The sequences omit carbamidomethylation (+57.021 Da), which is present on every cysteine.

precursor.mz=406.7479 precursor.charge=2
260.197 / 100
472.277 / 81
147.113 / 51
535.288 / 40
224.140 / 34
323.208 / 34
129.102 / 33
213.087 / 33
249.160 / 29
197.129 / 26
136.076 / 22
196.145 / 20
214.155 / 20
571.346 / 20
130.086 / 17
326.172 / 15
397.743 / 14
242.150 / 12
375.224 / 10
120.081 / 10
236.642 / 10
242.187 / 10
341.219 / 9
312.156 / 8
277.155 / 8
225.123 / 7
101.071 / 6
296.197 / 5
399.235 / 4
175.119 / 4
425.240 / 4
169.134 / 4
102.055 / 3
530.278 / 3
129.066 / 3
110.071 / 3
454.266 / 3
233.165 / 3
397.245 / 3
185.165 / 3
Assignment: QLVPDIK - 99%
Elemental formula: C37H65N9O11 | Calculated monoisotopic mass: 811.4804 Da | Backbone bonds with an ion: 5 of 6 | Neutral mass: 811.481 Da | Order not shown by the fragments: Q1-L2
Ions assigned: a1 at 101.071 | y1-H2O at 129.102 | y1-NH3 at 130.086 | y1 at 147.113 | internal-VP-CO at 169.134 | internal-VP at 197.129 | internal-PD at 213.087 | a2 at 214.155 | b2-H2O at 224.140 | b2-NH3 at 225.123 | y4²⁺ at 236.642 | b2 at 242.150 | y2-H2O at 242.187 | y2 at 260.197 | internal-VPD at 312.156 | b3-H2O at 323.208 | internal-PDI at 326.172 | b3 at 341.219 | y3 at 375.224 | parent-H2O²⁺ at 397.743 | internal-LVPD at 425.240 | y4-H2O at 454.266 | y4 at 472.277 | b5-H2O at 535.288 | y5 at 571.346

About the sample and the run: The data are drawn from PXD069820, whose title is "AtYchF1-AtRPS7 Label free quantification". Derived from Arabidopsis thaliana. Experimental condition: material: whole seedlings; time: 11 days old. Proteolytic enzyme: trypsin. The mass spectrometer used was Orbitrap Fusion Lumos, with HCD as the fragmentation method.